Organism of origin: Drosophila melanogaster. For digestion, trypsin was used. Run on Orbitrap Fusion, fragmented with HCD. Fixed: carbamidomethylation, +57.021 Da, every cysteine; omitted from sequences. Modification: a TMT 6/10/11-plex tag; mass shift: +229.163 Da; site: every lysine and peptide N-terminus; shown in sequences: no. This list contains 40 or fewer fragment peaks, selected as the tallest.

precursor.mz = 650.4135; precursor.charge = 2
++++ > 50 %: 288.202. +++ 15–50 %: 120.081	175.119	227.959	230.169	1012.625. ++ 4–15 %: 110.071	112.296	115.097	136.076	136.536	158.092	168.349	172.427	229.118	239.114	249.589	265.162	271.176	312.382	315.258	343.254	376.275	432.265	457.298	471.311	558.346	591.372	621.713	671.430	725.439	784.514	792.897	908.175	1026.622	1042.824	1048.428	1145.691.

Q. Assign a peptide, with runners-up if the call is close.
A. INTLLIDIR
Assignment confidence: 99%

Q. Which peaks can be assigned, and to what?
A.
* 158.09 = y1-NH3
* 175.12 = y1
* 229.12 = internal ID
* 230.17 = cleaved tag
* 271.18 = y2-NH3
* 288.20 = y2
* 315.26 = a1
* 343.25 = b1
* 457.30 = b2
* 558.35 = b3
* 671.43 = b4
* 784.51 = b5
* 1012.63 = b7

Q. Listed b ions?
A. b1, b2, b3, b4, b5 and b7.